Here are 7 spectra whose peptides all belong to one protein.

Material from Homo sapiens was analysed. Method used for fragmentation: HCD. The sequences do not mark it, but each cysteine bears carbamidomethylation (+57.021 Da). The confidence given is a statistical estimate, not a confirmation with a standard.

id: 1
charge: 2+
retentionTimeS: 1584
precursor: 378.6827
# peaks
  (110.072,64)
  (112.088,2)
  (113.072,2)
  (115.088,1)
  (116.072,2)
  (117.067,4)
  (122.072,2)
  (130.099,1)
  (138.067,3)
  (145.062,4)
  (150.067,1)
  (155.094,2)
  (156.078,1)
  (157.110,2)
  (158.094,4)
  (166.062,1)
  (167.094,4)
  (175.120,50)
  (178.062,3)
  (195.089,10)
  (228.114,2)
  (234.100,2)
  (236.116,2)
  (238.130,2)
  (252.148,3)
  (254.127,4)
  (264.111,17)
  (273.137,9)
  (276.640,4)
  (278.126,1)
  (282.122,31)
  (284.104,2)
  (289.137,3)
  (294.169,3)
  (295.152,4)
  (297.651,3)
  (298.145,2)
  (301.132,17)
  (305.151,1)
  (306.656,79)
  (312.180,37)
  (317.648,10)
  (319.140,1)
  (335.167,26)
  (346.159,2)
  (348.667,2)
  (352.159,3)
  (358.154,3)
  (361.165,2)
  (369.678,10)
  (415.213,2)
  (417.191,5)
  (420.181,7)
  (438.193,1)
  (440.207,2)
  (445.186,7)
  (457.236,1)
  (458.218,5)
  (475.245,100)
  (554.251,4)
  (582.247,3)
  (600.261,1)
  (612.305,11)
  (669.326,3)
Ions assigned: y1 +R at 175.120, y2 +H at 312.180, y3 +Y at 475.245, y4 +H at 612.305, y4^2+ at 306.656, y5 +G at 669.326, y5^2+ at 335.167, b2 +SG at 145.062, b3 +H at 282.122, b4 +Y at 445.186, b5 +H at 582.247, y1-H2O at 157.110, y1-NH3 at 158.094, y2-H2O at 294.169, y2-NH3 at 295.152, y3-H2O at 457.236, y3-NH3 at 458.218, y4-NH3^2+ at 298.145, b3-H2O at 264.111, a2 at 117.067, a3 at 254.127, a4 at 417.191, a5 at 554.251, precursor-H2O^2+ at 369.678, internal-GH-CO at 167.094, internal-GH at 195.089, internal-HY-CO at 273.137, internal-HY at 301.132, internal-GHY at 358.154, internal-HYH at 438.193, imm H at 110.072, imm R-NH3 at 112.088
Best candidate: SGHYHR
Conf.: 98%

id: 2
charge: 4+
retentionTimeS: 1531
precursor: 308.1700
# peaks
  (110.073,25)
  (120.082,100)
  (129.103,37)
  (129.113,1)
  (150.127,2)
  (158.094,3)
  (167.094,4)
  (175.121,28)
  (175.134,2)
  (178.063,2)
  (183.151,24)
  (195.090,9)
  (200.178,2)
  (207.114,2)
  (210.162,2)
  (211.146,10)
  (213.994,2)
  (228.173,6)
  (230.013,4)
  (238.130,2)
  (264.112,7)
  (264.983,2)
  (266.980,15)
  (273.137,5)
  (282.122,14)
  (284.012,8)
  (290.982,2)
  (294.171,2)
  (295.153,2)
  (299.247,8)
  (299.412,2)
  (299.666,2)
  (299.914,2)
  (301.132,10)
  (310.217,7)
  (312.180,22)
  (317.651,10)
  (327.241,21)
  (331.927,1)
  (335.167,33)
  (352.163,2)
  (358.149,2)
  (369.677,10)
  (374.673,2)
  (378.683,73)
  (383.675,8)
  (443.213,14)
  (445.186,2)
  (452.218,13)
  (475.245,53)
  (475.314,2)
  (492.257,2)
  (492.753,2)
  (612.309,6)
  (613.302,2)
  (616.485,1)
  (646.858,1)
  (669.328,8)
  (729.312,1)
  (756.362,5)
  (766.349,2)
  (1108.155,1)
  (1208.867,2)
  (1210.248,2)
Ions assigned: y1 +R at 175.121, y2 +H at 312.180, y3 +Y at 475.245, y4 +H at 612.309, y5 +G at 669.328, y5^2+ at 335.167, y6 +S at 756.362, y6^2+ at 378.683, y7^2+ +F at 452.218, b2 +KV at 228.173, b3 +V at 327.241, y1-NH3 at 158.094, y2-H2O at 294.171, y2-NH3 at 295.153, y6-H2O^2+ at 369.677, y7-H2O^2+ at 443.213, b2-H2O at 210.162, b2-NH3 at 211.146, b3-NH3 at 310.217, a2 at 200.178, a3 at 299.247, internal-GH-CO at 167.094, internal-GH at 195.090, internal-SGH-H2O at 264.112, internal-HY-CO at 273.137, internal-SGH at 282.122, internal-HY at 301.132, internal-SGHY at 445.186, imm H at 110.073, imm F at 120.082, imm R at 129.113
Best candidate: KVVFSGHYHR
Conf.: 99%

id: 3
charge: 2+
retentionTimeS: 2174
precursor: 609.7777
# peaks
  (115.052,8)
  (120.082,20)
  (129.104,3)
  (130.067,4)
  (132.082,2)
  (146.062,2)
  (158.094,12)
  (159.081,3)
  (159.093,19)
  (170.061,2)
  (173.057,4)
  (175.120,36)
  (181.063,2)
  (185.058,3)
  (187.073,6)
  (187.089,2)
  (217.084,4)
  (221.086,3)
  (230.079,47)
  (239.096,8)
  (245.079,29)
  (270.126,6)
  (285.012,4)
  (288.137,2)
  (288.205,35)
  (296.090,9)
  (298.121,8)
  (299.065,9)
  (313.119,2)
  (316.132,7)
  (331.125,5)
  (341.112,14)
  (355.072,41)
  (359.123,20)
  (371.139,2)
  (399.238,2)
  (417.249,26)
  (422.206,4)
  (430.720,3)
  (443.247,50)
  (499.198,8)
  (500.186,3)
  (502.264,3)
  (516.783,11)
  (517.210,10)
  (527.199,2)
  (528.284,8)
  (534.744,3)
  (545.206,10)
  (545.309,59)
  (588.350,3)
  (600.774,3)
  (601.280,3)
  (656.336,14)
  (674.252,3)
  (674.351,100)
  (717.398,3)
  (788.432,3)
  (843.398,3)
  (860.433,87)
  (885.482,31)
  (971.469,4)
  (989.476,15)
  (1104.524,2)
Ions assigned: y1 +R at 175.120, y2 +I at 288.205, y3 +E at 417.249, y4 +Q at 545.309, y5 +E at 674.351, y6 +W at 860.433, y6^2+ at 430.720, y7 +E at 989.476, b2 +GG at 115.052, b3 +D at 230.079, b4 +E at 359.123, b5 +W at 545.206, b6 +E at 674.252, y1-NH3 at 158.094, y3-H2O at 399.238, y4-NH3 at 528.284, y5-H2O at 656.336, y6-NH3 at 843.398, y6-NH3^2+ at 422.206, y7-H2O at 971.469, b4-H2O at 341.112, b5-H2O at 527.199, a4 at 331.125, a5 at 517.210, precursor-H2O^2+ at 600.774, internal-GD at 173.057, internal-DE-CO at 217.084, internal-DE at 245.079, internal-EW-CO at 288.137, internal-EW-H2O at 298.121, internal-EW at 316.132, imm W at 159.093, precursor-H2O^2+ 13C at 601.280
Best candidate: GGDEWEQEIR
Conf.: 99%

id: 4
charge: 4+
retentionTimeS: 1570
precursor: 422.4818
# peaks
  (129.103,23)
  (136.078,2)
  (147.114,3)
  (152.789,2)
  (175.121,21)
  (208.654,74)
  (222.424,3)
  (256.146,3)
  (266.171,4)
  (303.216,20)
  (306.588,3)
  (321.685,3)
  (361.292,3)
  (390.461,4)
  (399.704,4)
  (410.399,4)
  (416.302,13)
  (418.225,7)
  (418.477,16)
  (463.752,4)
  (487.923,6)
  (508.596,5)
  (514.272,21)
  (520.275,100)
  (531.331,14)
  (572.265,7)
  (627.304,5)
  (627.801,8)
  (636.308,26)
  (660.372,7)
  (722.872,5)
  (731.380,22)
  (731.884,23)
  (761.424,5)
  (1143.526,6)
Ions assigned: y1 +R at 175.121, y2 +K at 303.216, y3 +L at 416.302, y3^2+ at 208.654, y4 +D at 531.331, y4^2+ at 266.171, y5 +E at 660.372, y6 +T at 761.424, y11^2+ at 731.380, y11^3+ at 487.923, y12^3+ +P at 520.275, y12^4+ at 390.461, b7^2+ at 463.752, b8^2+ +T at 514.272, b10^2+ +ED at 636.308, y5-H2O^2+ at 321.685, y11-NH3^2+ at 722.872, b10-H2O^2+ at 627.304, b10-NH3^2+ at 627.801, precursor-NH3^4+ at 418.225, y11^2+ 13C at 731.884
Best candidate: KPWRTEQTEDLKR
Conf.: 99%

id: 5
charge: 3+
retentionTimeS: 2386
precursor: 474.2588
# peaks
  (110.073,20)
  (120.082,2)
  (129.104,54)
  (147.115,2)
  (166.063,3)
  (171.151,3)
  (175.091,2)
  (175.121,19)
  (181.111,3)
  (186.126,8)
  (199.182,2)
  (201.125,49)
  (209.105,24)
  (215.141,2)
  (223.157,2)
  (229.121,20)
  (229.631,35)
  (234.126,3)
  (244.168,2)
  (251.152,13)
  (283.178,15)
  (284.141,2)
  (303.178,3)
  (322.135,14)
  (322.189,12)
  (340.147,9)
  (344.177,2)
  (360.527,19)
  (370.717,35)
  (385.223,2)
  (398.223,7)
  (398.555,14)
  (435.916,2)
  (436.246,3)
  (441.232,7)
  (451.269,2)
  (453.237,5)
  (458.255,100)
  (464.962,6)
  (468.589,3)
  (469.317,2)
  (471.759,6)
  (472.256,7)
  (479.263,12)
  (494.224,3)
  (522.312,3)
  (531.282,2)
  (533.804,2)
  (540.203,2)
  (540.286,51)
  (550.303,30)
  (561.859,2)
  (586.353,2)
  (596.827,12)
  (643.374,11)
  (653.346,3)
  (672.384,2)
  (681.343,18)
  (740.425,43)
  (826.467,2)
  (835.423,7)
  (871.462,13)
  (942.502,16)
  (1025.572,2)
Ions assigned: y1 +R at 175.121, y3 +PW at 458.255, y3^2+ at 229.631, y4 +K at 586.353, y5 +G at 643.374, y5^2+ at 322.189, y6 +P at 740.425, y6^2+ at 370.717, y7 +M at 871.462, y8 +A at 942.502, y8^2+ at 471.759, y9^2+ +H at 540.286, y9^3+ at 360.527, y10^2+ +I at 596.827, y10^3+ at 398.223, y11^3+ +L at 435.916, b2 +DL at 229.121, b4 +IH at 479.263, b5 +A at 550.303, b6 +M at 681.343, b8 +PG at 835.423, y2-NH3 at 344.177, y3-NH3 at 441.232, a2 at 201.125, a4 at 451.269, a6 at 653.346, precursor-NH3^3+ at 468.589, internal-HA-CO at 181.111, internal-GK at 186.126, internal-HA at 209.105, internal-IH-CO at 223.157, internal-IH at 251.152, internal-PGK at 283.178, internal-PW at 284.141, internal-HAM at 340.147, imm H at 110.073
Best candidate: DLIHAMPGKPWR
Conf.: 99%

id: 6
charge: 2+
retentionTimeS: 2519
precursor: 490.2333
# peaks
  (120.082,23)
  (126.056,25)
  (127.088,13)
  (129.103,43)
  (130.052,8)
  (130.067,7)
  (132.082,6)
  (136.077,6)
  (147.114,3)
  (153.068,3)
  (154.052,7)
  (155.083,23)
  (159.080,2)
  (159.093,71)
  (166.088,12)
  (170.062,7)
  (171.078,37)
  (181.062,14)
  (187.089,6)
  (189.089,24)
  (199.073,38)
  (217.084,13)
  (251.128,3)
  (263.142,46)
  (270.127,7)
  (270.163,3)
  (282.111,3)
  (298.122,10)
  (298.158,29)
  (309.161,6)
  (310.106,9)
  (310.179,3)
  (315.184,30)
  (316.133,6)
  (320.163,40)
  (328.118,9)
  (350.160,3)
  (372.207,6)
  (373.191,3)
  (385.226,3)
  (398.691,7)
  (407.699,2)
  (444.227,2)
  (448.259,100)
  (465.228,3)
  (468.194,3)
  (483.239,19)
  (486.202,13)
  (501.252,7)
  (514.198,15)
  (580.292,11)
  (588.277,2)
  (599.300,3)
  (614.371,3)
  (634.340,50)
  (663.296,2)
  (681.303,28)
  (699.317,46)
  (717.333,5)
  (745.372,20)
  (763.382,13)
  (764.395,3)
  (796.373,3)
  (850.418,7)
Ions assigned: y1 +F at 166.088, y2 +P at 263.142, y3 +G at 320.163, y4 +K at 448.259, y5 +W at 634.340, y6 +E at 763.382, y7 +S at 850.418, b2 +ES at 217.084, b6 at 717.333, b7^2+ +P at 407.699, y5-NH3^2+ at 309.161, y6-H2O at 745.372, y6-H2O^2+ at 373.191, b2-H2O at 199.073, b3-H2O at 328.118, b4-H2O at 514.198, b6-H2O at 699.317, b6-H2O^2+ at 350.160, b7-H2O at 796.373, b7-H2O^2+ at 398.691, a2 at 189.089, internal-GP-CO at 127.088, internal-GP at 155.083, internal-EW-H2O at 298.122, internal-WK at 315.184, internal-EW at 316.133, internal-WKG at 372.207, internal-EWK at 444.227, internal-EWKG at 501.252, imm F at 120.082, imm W at 159.093
Best candidate: ESEWKGPF
Conf.: 99%

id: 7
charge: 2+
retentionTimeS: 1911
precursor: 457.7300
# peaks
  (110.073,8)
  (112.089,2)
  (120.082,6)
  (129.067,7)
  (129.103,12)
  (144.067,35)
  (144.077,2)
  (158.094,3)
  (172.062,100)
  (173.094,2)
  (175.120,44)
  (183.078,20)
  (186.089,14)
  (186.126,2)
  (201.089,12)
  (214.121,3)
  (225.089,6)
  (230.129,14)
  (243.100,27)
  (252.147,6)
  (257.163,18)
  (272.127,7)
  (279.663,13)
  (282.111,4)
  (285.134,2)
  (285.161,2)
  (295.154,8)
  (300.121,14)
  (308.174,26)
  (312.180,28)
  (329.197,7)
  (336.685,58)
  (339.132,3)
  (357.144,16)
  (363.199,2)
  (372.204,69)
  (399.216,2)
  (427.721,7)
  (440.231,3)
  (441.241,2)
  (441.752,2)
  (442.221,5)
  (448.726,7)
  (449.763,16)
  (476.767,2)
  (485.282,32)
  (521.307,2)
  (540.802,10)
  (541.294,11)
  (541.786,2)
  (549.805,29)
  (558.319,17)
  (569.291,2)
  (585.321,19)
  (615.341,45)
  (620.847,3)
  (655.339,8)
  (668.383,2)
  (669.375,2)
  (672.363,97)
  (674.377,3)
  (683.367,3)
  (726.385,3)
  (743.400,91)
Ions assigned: y1 +R at 175.120, y2 +H at 312.180, y4 +VF at 558.319, y4^2+ at 279.663, y5 +G at 615.341, y5^2+ at 308.174, y6 +G at 672.363, y6^2+ at 336.685, y7 +A at 743.400, y7^2+ at 372.204, b1 +[Acetyl]-E at 172.062, b2 +A at 243.100, b3 +G at 300.121, b4 +G at 357.144, y1-NH3 at 158.094, y2-NH3 at 295.154, y3-H2O at 441.241, y3-NH3 at 442.221, y4-NH3 at 541.294, y6-NH3 at 655.339, b2-H2O at 225.089, b3-H2O at 282.111, b4-H2O at 339.132, a1 at 144.067, a3 at 272.127, precursor-H2O^2+ at 448.726, internal-AG at 129.067, internal-AGG at 186.089, internal-GGV at 214.121, internal-AGGV at 285.161, imm H at 110.073, imm R-NH3 at 112.089, imm F at 120.082
Best candidate: [Acetyl]-EAGGVFHR
Conf.: 99%

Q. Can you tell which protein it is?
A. Serine/threonine-protein phosphatase CPPED1 (CPPED1, Q9BRF8).

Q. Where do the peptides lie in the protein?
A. EAGGVFHR (5-12), ESEWKGPF (26-33), GGDEWEQEIR (57-66), DLIHAMPGKPWR (90-101), KPWRTEQTEDLKR (98-110), KVVFSGHYHR (241-250), SGHYHR (245-250).

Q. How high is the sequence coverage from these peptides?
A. The protein has 314 residues and they cover 57 of them (18%).